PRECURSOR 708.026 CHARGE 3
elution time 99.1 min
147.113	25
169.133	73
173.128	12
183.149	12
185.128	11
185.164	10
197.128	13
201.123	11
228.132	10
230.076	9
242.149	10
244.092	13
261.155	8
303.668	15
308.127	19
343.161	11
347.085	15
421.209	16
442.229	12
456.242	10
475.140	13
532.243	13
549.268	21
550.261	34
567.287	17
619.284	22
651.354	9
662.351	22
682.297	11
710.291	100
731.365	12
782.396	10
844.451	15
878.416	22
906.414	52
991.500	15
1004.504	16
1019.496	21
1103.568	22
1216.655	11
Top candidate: RETYC[+57.0215]PVIVDNLIQ[+0.9840]LC[+57.0215]K (tentative, 60%)
What each peak is: 710.29 b5 | 169.13 internal-PV-CO | 906.41 b7 | 550.26 b4 | 147.11 y1 | 878.42 a7 | 1103.57 y9 | 662.35 y5 | 549.27 y4 | 1019.50 b8 | 1004.50 y8 | 991.50 a8 | 197.13 internal-PV | 442.23 internal-IVDN | 343.16 internal-DNL | 1216.66 y10 | 682.30 a5 | 456.24 internal-DNLI | 228.13 internal-NL | 230.08 internal-DN

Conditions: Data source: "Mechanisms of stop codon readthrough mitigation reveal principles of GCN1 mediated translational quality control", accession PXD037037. Species listed for the study: Caenorhabditis elegans and Homo sapiens. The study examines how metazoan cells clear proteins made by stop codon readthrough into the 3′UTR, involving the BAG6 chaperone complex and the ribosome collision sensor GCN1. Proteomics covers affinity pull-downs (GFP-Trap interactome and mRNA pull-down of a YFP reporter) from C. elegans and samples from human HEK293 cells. Protease for the digest: trypsin. Data were collected with HCD fragmentation on Q Exactive HF.